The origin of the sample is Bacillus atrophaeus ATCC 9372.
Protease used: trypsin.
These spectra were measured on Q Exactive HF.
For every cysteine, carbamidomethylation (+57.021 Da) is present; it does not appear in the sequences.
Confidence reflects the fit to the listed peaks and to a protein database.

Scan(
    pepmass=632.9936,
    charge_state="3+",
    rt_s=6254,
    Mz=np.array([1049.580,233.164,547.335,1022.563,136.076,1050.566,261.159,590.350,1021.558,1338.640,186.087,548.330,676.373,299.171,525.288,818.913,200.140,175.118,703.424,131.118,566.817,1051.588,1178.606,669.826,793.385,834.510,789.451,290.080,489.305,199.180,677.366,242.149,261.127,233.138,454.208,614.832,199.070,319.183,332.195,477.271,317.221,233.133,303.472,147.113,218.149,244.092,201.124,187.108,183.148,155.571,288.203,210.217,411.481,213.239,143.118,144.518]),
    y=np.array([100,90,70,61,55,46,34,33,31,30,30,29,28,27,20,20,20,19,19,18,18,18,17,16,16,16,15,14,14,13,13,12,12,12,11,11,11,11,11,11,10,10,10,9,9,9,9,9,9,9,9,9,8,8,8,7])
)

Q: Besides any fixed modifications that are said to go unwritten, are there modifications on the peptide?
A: No, none.

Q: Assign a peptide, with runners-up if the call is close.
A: FLANICEPYLEPFRK, confident, 99%

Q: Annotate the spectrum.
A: imm(Y) 136.076, y1 147.113, int AN 186.087, a2 233.164, b2 261.159, int CE 290.080, int LAN 299.171, b3 332.195, y8^2 525.288, y4 547.335, y10^2 669.826, y5 676.373, y6 789.451, y13^2 818.913, y8 1049.580, y9 1178.606, y10 1338.640